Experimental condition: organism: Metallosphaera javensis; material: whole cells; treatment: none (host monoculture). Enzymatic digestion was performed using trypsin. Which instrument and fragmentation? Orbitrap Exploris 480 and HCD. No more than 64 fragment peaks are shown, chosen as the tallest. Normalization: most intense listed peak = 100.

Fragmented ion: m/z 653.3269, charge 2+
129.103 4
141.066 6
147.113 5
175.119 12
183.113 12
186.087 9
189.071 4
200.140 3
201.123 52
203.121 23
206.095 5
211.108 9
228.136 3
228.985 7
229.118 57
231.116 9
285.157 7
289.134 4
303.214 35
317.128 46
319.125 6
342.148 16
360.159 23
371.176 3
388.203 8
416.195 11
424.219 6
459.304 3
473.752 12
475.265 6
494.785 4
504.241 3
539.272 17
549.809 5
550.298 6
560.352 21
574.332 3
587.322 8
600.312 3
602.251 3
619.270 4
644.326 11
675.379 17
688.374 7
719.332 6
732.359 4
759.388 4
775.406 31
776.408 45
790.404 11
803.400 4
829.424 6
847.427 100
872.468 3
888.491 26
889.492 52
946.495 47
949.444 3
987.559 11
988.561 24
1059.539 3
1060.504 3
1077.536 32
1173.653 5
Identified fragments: 129.103: y1-H2O, 147.113: y1, 201.123: a2, 203.121: int VM-CO, 211.108: b2-H2O, 229.118: b2, 231.116: int VM, 342.148: b3-H2O, 360.159: b3, 424.219: y8^2, 459.304: y4, 473.752: y9^2, 539.272: y10^2, 560.352: y5, 644.326: parent-H2O^2, 675.379: y6, 790.404: y7, 829.424: y8-H2O, 847.427: y8, 946.495: y9, 1060.504: y10-NH3, 1077.536: y10
Leading candidate: EVMVGDDTGRVK, confident
Mods: none
Monoisotopic mass: 1304.6395 Da
Matched intensity: 52%
Cleavages seen: 8 of 11
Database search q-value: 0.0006